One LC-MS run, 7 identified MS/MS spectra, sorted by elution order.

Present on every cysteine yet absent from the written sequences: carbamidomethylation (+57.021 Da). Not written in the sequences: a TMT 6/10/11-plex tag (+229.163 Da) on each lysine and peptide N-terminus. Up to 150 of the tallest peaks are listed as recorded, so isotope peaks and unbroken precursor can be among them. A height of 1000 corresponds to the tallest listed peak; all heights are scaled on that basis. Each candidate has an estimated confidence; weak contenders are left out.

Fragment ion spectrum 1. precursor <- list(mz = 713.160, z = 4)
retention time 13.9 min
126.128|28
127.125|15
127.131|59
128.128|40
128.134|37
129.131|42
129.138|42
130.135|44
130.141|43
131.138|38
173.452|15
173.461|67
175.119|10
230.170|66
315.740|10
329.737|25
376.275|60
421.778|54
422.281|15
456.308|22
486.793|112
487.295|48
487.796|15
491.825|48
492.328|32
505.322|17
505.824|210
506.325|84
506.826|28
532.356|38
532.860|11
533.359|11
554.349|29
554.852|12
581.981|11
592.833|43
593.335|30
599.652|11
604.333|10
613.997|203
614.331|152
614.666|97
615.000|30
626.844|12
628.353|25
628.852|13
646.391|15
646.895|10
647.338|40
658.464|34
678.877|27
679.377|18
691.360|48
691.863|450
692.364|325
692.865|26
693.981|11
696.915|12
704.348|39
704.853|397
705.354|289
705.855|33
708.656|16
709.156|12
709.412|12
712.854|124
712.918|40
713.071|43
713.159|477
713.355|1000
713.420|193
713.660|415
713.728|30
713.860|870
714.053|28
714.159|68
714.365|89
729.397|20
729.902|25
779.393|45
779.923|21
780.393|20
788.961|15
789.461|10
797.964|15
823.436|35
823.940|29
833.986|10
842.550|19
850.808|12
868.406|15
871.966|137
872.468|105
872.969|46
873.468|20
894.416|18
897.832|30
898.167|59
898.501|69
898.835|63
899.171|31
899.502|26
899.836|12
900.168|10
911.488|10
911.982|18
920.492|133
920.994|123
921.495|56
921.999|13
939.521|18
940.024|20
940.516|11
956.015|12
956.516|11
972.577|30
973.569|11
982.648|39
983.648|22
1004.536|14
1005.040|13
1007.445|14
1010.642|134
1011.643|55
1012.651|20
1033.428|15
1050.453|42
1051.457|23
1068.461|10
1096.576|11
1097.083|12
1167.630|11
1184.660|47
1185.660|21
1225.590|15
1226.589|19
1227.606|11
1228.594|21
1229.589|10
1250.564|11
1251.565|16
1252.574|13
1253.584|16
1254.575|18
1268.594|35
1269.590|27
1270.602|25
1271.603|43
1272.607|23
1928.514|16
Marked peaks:
126.128 reporter ion
127.125 reporter ion
127.131 reporter ion
128.128 reporter ion
128.134 reporter ion
129.131 reporter ion
129.138 reporter ion
130.135 reporter ion
130.141 reporter ion
131.138 reporter ion
175.119 y_1
230.170 tag ion
329.737 b_2^2
421.778 b_4^2
422.281 b_4^2 13C
486.793 y_7^2
487.295 y_7^2 13C
487.796 y_7^2 13C2
505.824 b_6^2
506.325 b_6^2 13C
506.826 b_6^2 13C2
554.349 b_7^2
554.852 b_7^2 13C
592.833 y_9^2
593.335 y_9^2 13C
613.997 y_16^3
614.331 y_16^3 13C
614.666 y_16^3 13C2
615.000 y_16^3 13C3
628.353 y_10^2
628.852 y_10^2 13C
646.391 b_9^2
646.895 b_9^2 13C
658.464 b_2
678.877 y_11^2
679.377 y_11^2 13C
696.915 b_10^2
708.656 p-H2O^4
713.159 p^4
729.397 y_12^2
729.902 y_12^2 13C
779.923 y_13^2
788.961 b_12-H2O^2
789.461 b_12-H2O^2 13C
797.964 b_12^2
823.436 y_14^2
823.940 y_14^2 13C
842.550 b_4
871.966 y_15^2
872.468 y_15^2 13C
872.969 y_15^2 13C2
873.468 y_15^2 13C3
911.488 y_16-H2O^2
911.982 y_16-NH3^2
920.492 y_16^2
920.994 y_16^2 13C
921.495 y_16^2 13C2
921.999 y_16^2 13C3
939.521 b_15^2
940.024 b_15^2 13C
956.015 y_17^2
956.516 y_17^2 13C
972.577 y_7
982.648 a_6
983.648 a_6 13C
1004.536 y_18^2
1005.040 y_18^2 13C
1010.642 b_6
1011.643 b_6 13C
1012.651 b_6 13C2
1096.576 y_20^2
1097.083 y_20^2 13C
1167.630 y_9-NH3
1184.660 y_9
1185.660 y_9 13C
Potential peptides:
* AKPSPAPPSTTTAPDASGPQKR	99%
Elemental formula: C116[13C]12H212N31[15N]3O38; Explained intensity: 38%; Bond coverage: 13 of 21; Measured neutral mass: 2848.611 Da; Order taken from the database: A1-K2, P3-S4, P14-D15, A16-K21

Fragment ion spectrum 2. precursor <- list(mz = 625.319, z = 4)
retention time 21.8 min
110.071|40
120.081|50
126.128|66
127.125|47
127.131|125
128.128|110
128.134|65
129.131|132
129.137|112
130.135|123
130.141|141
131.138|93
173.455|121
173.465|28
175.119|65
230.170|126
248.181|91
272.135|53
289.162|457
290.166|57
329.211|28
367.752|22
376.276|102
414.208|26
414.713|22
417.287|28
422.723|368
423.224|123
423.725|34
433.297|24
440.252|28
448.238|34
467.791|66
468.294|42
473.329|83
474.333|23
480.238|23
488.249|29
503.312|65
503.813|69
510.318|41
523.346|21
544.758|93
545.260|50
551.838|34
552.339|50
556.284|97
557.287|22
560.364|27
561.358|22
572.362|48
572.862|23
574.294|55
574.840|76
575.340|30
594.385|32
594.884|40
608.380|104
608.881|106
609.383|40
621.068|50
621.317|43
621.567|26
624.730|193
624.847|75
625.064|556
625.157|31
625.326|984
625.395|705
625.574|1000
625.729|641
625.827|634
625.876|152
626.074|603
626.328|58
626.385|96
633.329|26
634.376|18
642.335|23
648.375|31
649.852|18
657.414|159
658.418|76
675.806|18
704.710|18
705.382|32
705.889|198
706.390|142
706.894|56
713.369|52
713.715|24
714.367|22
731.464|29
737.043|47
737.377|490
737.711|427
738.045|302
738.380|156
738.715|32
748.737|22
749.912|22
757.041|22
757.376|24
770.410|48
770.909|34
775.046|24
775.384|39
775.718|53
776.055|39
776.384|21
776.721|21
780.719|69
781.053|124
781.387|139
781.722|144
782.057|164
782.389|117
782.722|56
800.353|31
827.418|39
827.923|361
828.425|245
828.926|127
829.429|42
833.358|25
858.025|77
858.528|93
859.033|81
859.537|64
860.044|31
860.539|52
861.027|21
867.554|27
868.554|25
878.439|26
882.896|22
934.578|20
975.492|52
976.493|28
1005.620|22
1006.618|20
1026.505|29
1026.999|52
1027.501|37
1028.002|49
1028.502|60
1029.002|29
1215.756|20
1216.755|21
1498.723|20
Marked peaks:
120.081 imm. F
126.128 reporter ion
127.125 reporter ion
127.131 reporter ion
128.128 reporter ion
128.134 reporter ion
129.131 reporter ion
129.137 reporter ion
130.135 reporter ion
130.141 reporter ion
131.138 reporter ion
175.119 y_1
230.170 tag ion
272.135 y_2-NH3
289.162 y_2
290.166 y_2 13C
367.752 b_2^2
414.208 y_7-NH3^2
414.713 y_7-NH3^2 13C
417.287 b_3^2
422.723 y_7^2
423.224 y_7^2 13C
423.725 y_7^2 13C2
480.238 y_8^2
510.318 b_5^2
544.758 y_9^2
545.260 y_9^2 13C
556.284 y_5-H2O
557.287 y_5-H2O 13C
574.294 y_5
574.840 b_6^2
575.340 b_6^2 13C
621.068 p-NH3^4
621.317 p-NH3^4 13C
621.567 p-NH3^4 13C2
625.326 p^4
625.574 p^4 13C
625.827 p^4 13C2
626.074 p^4 13C3
642.335 b_12^3
648.375 b_7^2
675.806 y_11^2
705.889 b_8^2
706.390 b_8^2 13C
706.894 b_8^2 13C2
713.369 y_6-NH3
714.367 y_6-NH3 13C
737.377 b_15^3
737.711 b_15^3 13C
738.045 b_15^3 13C2
738.380 b_15^3 13C3
770.410 b_9^2
770.909 b_9^2 13C
775.384 b_16^3
775.718 b_16^3 13C
776.055 b_16^3 13C2
776.384 b_16^3 13C3
827.418 y_7-NH3
827.923 b_10^2
828.425 b_10^2 13C
828.926 b_10^2 13C2
829.429 b_10^2 13C3
833.358 y_14^2
882.896 y_15^2
Potential peptides:
* FKVGEEFDEDNRGLDNR	99%
Elemental formula: C102[13C]8H170N28[15N]2O36; Explained intensity: 59%; Bond coverage: 11 of 16; Measured neutral mass: 2497.247 Da; Order taken from the database: F1-K2, G4-E5, N11-R12, G13-D15

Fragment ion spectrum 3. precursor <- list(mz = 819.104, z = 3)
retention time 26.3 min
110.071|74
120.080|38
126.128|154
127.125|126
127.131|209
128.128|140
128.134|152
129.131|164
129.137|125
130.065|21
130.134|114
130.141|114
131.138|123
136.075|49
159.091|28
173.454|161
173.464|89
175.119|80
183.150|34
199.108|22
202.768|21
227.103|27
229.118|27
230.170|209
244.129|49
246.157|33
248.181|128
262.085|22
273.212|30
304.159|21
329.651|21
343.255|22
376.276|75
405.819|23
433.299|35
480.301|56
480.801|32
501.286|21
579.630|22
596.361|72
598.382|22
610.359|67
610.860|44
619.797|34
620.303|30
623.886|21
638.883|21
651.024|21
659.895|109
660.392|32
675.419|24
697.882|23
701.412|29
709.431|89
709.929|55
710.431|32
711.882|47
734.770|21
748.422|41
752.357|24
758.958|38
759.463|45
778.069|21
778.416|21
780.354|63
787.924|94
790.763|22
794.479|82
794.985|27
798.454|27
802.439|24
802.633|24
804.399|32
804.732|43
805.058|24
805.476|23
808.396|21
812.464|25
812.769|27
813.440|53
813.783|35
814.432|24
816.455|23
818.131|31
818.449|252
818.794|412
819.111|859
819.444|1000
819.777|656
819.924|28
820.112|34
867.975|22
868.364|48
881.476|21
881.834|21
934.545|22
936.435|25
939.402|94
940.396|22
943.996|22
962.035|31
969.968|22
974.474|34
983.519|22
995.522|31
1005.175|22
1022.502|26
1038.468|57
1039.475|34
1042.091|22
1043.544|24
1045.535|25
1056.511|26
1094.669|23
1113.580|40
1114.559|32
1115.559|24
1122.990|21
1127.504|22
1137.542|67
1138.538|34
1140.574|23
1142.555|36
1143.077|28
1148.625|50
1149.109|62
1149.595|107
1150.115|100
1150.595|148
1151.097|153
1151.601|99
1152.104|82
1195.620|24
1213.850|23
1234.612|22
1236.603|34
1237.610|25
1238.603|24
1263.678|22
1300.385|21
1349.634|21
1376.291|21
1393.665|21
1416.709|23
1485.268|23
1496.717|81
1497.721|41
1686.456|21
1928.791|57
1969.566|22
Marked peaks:
120.080 imm. F
126.128 reporter ion
127.125 reporter ion
127.131 reporter ion
128.128 reporter ion
128.134 reporter ion
129.131 reporter ion
129.137 reporter ion
130.134 reporter ion
130.141 reporter ion
131.138 reporter ion
136.075 imm. Y
175.119 y_1
230.170 tag ion
273.212 a_1
304.159 y_2
480.301 b_5^2
480.801 b_5^2 13C
501.286 b_3
610.359 b_7^2
610.860 b_7^2 13C
659.895 b_8^2
660.392 b_8^2 13C
709.431 b_9^2
709.929 b_9^2 13C
710.431 b_9^2 13C2
758.958 b_10^2
759.463 b_10^2 13C
794.479 b_11^2
794.985 b_11^2 13C
813.440 p-NH3^3
819.111 p^3
819.444 p^3 13C
819.777 p^3 13C2
820.112 p^3 13C3
868.364 y_6
939.402 y_7
1038.468 y_8
1039.475 y_8 13C
1137.542 y_9
1138.538 y_9 13C
1236.603 y_10
1237.610 y_10 13C
1238.603 y_10 13C2
1496.717 y_12
1497.721 y_12 13C
Potential peptides:
* AAEKTPYVVVAFQECER	99%
Elemental formula: C104[13C]8H177N25[15N]2O32S; Explained intensity: 56%; Bond coverage: 9 of 16; Measured neutral mass: 2454.290 Da; Order taken from the database: A1-E3, K4-T5, P6-Y7, F12-C15

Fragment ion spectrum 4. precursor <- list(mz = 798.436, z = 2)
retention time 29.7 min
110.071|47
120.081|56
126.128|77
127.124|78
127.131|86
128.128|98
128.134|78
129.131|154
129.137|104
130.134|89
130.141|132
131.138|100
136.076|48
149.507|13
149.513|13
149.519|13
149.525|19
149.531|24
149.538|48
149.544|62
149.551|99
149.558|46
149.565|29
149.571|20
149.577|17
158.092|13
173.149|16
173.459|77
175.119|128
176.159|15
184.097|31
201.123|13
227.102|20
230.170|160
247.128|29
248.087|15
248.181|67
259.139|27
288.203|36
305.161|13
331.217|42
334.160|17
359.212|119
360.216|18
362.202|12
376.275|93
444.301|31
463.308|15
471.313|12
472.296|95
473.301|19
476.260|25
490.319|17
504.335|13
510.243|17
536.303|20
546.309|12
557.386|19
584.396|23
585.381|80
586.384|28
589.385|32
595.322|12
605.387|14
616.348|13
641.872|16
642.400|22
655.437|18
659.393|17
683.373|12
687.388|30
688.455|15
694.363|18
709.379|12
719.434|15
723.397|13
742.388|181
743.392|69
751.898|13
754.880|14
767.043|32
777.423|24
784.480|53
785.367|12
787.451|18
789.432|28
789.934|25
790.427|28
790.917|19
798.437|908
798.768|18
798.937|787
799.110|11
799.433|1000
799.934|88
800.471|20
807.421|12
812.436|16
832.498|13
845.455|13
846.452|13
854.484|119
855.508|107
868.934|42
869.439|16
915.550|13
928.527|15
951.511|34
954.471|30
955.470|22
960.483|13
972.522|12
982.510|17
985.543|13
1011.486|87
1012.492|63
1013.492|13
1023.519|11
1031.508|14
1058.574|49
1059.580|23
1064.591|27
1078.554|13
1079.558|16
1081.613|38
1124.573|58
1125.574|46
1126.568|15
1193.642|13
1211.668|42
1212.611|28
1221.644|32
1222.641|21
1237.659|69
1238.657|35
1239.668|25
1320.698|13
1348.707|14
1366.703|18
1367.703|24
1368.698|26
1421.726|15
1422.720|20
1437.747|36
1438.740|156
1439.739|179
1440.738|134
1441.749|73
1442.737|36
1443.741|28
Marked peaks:
120.081 imm. F
126.128 reporter ion
127.124 reporter ion
127.131 reporter ion
128.128 reporter ion
128.134 reporter ion
129.131 reporter ion
129.137 reporter ion
130.134 reporter ion
130.141 reporter ion
131.138 reporter ion
136.076 imm. Y
158.092 y_1-NH3
175.119 y_1
230.170 tag ion
259.139 y_2-NH3
331.217 a_1
359.212 b_1
360.216 b_1 13C
444.301 a_2
472.296 b_2
473.301 b_2 13C
557.386 a_3
585.381 b_3
586.384 b_3 13C
595.322 y_5
642.400 b_4
742.388 y_6
743.392 y_6 13C
789.432 p-H2O^2
789.934 p-H2O^2 13C
798.437 p^2
798.937 p^2 13C
799.433 p^2 13C2
799.934 p^2 13C3
854.484 b_6
954.471 y_8
955.470 y_8 13C
1011.486 y_9
1012.492 y_9 13C
1013.492 y_9 13C2
1058.574 b_8
1059.580 b_8 13C
1124.573 y_10
1125.574 y_10 13C
1126.568 y_10 13C2
1193.642 a_9
1221.644 b_9
1222.641 b_9 13C
1237.659 y_11
1238.657 y_11 13C
1239.668 y_11 13C2
1320.698 b_10
Potential peptides:
* ELLGPDFGYVTR	99%
Elemental formula: C71[13C]4H115N16[15N]O21; Explained intensity: 67%; Bond coverage: 10 of 11; Measured neutral mass: 1594.857 Da; Order taken from the database: P5-D6

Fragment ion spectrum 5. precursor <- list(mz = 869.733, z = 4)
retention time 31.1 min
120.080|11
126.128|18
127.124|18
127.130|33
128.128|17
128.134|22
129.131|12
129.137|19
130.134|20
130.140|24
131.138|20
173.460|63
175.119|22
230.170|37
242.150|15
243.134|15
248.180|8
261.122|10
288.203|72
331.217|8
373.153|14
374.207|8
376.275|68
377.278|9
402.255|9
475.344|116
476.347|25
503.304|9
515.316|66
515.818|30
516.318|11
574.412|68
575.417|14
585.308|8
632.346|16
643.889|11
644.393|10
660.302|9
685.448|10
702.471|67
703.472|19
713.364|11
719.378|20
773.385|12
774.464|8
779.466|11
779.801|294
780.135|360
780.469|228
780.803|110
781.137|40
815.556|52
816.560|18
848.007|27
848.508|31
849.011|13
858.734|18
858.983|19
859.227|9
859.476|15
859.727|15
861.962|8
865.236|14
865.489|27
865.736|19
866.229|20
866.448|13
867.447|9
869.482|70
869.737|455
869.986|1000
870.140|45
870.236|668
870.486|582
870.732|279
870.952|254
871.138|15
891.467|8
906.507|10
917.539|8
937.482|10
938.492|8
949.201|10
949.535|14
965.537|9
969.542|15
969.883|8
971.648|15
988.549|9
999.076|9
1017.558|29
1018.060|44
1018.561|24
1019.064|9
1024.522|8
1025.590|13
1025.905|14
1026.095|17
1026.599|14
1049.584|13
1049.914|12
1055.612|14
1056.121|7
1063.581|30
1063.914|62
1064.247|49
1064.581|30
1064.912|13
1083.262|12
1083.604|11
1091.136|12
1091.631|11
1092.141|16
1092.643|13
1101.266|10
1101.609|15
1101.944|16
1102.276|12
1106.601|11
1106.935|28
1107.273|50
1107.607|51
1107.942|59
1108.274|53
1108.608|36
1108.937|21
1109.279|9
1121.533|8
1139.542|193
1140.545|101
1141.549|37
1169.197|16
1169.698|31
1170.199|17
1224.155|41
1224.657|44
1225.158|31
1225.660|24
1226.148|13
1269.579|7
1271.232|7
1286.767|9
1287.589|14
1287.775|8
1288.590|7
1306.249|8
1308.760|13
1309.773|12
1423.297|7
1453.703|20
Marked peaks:
120.080 imm. F
126.128 reporter ion
127.124 reporter ion
127.130 reporter ion
128.128 reporter ion
128.134 reporter ion
129.131 reporter ion
129.137 reporter ion
130.134 reporter ion
130.140 reporter ion
131.138 reporter ion
175.119 y_1
230.170 tag ion
242.150 internal-AVA
243.134 internal-EI
288.203 y_2
331.217 b_1
402.255 b_2
503.304 b_3
515.316 y_7^2
515.818 y_7^2 13C
516.318 y_7^2 13C2
632.346 b_4
719.378 b_5
779.801 y_19^3
780.135 y_19^3 13C
780.469 y_19^3 13C2
780.803 y_19^3 13C3
848.007 y_14^2
848.508 y_14^2 13C
849.011 y_14^2 13C2
865.236 p-H2O^4
865.489 p-H2O^4 13C
865.736 p-H2O^4 13C2
866.448 b_6
867.447 b_6 13C
869.737 p^4
869.986 p^4 13C
870.236 p^4 13C2
870.486 p^4 13C3
891.467 b_14^2
917.539 y_15-NH3^2
937.482 b_7
938.492 b_7 13C
999.076 y_16-NH3^2
1024.522 b_8
1055.612 y_17-NH3^2
1056.121 y_17-NH3^2 13C
1063.581 b_26^3
1063.914 b_26^3 13C
1064.247 b_26^3 13C2
1064.581 b_26^3 13C3
1101.266 b_27^3
1101.609 b_27^3 13C
1101.944 b_27^3 13C2
1102.276 b_27^3 13C3
1121.533 b_9-H2O
1139.542 b_9
1140.545 b_9 13C
1141.549 b_9 13C2
1169.197 y_19^2
1169.698 y_19^2 13C
1170.199 y_19^2 13C2
1224.155 b_21^2
1224.657 b_21^2 13C
1225.158 b_21^2 13C2
1225.660 b_21^2 13C3
Potential peptides:
* TATESFASDPILYRPVAVALDTKGPEIR	99%
Elemental formula: C151[13C]8H257N37[15N]2O47; Explained intensity: 70%; Bond coverage: 13 of 27; Measured neutral mass: 3474.903 Da; Order taken from the database: P10-R14, P15-D21, T22-E26

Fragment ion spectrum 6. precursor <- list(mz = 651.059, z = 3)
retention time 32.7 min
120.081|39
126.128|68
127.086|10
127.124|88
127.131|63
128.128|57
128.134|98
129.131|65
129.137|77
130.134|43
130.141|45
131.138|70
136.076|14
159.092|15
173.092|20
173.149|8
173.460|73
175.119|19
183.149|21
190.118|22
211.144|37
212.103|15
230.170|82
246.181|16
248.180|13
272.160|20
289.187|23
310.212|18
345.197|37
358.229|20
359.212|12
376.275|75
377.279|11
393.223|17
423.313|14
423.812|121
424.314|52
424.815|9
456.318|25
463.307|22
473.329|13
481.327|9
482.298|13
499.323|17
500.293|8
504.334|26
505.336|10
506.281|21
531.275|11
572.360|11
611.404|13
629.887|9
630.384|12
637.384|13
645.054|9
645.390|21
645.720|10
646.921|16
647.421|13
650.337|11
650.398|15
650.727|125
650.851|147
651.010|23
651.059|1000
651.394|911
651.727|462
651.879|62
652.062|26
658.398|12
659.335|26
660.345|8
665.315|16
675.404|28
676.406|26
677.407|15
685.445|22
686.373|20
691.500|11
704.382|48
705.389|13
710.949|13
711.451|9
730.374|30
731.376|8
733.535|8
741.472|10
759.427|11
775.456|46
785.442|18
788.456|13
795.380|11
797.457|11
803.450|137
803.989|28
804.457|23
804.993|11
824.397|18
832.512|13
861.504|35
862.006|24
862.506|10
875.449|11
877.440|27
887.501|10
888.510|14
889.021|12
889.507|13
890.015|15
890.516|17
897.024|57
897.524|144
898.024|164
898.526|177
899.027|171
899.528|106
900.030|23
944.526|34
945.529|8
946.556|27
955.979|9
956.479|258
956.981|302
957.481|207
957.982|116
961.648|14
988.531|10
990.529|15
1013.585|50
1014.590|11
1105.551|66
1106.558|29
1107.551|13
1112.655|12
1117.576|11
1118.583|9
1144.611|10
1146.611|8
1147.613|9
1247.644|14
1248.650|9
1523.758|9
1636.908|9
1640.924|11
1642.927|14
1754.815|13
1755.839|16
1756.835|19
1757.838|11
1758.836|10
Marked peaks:
120.081 imm. F
126.128 reporter ion
127.124 reporter ion
127.131 reporter ion
128.128 reporter ion
128.134 reporter ion
129.131 reporter ion
129.137 reporter ion
130.134 reporter ion
130.141 reporter ion
131.138 reporter ion
159.092 imm. W
230.170 tag ion
345.197 b_1
376.275 y_1
377.279 y_1 13C
423.812 y_3^2
424.314 y_3^2 13C
424.815 y_3^2 13C2
481.327 y_4^2
531.275 b_2
611.404 y_6^2
645.054 p-H2O^3
645.390 p-NH3^3
645.720 p-NH3^3 13C
646.921 y_7^2
647.421 y_7^2 13C
651.059 p^3
651.394 p^3 13C
651.727 p^3 13C2
652.062 p^3 13C3
659.335 b_3
710.949 y_8^2
711.451 y_8^2 13C
730.374 b_4
731.376 b_4 13C
733.535 y_2
788.456 b_9^2
803.989 y_9^2
877.440 b_5
961.648 y_4
990.529 b_6
1105.551 b_7
1106.558 b_7 13C
Potential peptides:
* DWQAFLDLKK	99%
Elemental formula: C84[13C]12H150N17[15N]3O22; Explained intensity: 51%; Bond coverage: 9 of 9; Measured neutral mass: 1950.155 Da; Order taken from the database: none

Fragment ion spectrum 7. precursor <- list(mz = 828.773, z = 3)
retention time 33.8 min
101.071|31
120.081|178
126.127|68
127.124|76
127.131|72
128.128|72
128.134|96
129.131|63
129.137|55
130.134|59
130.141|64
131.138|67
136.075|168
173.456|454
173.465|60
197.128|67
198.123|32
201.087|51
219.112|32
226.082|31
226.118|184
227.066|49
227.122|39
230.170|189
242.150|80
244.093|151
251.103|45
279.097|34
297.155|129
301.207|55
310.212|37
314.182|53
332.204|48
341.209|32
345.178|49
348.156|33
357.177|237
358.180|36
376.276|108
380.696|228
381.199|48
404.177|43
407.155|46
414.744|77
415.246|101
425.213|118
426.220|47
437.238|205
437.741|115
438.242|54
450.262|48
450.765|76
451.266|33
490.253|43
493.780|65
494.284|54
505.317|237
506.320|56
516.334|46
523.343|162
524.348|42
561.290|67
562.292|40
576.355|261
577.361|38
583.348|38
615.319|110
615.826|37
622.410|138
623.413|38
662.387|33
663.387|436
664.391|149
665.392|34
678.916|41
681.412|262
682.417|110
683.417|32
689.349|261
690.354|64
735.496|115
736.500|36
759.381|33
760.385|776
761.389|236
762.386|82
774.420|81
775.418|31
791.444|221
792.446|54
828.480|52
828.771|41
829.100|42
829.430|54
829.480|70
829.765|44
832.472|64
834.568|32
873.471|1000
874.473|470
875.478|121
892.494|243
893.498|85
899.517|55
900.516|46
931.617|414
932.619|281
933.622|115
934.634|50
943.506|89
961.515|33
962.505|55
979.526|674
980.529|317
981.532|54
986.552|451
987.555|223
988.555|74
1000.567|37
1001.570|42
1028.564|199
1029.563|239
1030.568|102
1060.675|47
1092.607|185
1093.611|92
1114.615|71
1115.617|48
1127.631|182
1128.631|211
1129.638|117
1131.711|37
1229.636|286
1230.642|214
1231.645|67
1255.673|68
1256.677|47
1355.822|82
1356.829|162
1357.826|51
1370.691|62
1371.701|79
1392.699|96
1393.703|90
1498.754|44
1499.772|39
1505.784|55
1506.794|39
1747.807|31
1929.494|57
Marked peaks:
101.071 imm. Q
126.127 reporter ion
127.124 reporter ion
127.131 reporter ion
128.128 reporter ion
128.134 reporter ion
129.131 reporter ion
129.137 reporter ion
130.134 reporter ion
130.141 reporter ion
131.138 reporter ion
136.075 imm. Y
201.087 internal-EA
230.170 tag ion
242.150 internal-LQ
244.093 internal-QD
251.103 internal-DY-CO
279.097 internal-DY
357.177 internal-LQD
358.180 internal-LQD 13C
404.177 internal-STQS
407.155 internal-QDY
490.253 b_2
505.317 y_2
506.320 y_2 13C
516.334 internal-SAK
561.290 b_3
562.292 b_3 13C
576.355 y_3
577.361 y_3 13C
663.387 y_4
664.391 y_4 13C
665.392 y_4 13C2
689.349 b_4
690.354 b_4 13C
760.385 b_5
761.389 b_5 13C
762.386 b_5 13C2
774.420 y_5-NH3
775.418 y_5-NH3 13C
791.444 y_5
792.446 y_5 13C
828.771 p^3
829.100 p^3 13C
829.430 p^3 13C2
829.765 p^3 13C3
873.471 b_6
874.473 b_6 13C
875.478 b_6 13C2
892.494 y_6
893.498 y_6 13C
961.515 y_7-H2O
962.505 y_15^2
979.526 y_7
980.529 y_7 13C
981.532 y_7 13C2
986.552 b_7
987.555 b_7 13C
988.555 b_7 13C2
1092.607 y_8
1093.611 y_8 13C
1114.615 b_8
1115.617 b_8 13C
1229.636 b_9
1230.642 b_9 13C
1231.645 b_9 13C2
1255.673 y_9
1256.677 y_9 13C
1370.691 y_10
1371.701 y_10 13C
1392.699 b_10
1393.703 b_10 13C
1498.754 y_11
1505.784 b_11
1506.794 b_11 13C
Potential peptides:
* MEAQALLQDYISTQSAKE	99%
Elemental formula: C102[13C]8H180N24[15N]2O36S; Explained intensity: 60%; Bond coverage: 15 of 17; Measured neutral mass: 2483.297 Da; Order taken from the database: M1-E2, K17-E18
Probable co-eluting peptide: APPSVFAEVPQAQPVLVFK (3+), giving y_1 376.276, y_2 523.343, y_3 622.410, b_5 681.412, y_4 735.496, b_6 828.480, y_5 834.568, b_7 899.517, y_6 931.617, b_8 1028.564, b_9 1127.631, y_10 1355.822

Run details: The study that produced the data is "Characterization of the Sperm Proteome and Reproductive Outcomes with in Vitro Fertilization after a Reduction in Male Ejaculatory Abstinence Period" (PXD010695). Biological source: Homo sapiens. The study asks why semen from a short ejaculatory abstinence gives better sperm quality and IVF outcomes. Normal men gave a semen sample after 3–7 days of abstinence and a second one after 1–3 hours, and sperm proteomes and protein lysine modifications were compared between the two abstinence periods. Conditions of this sample: material: sperm from semen; clinical group: normal. enzyme=trypsin. For these measurements the instrument was Orbitrap Fusion and fragmentation was done by HCD.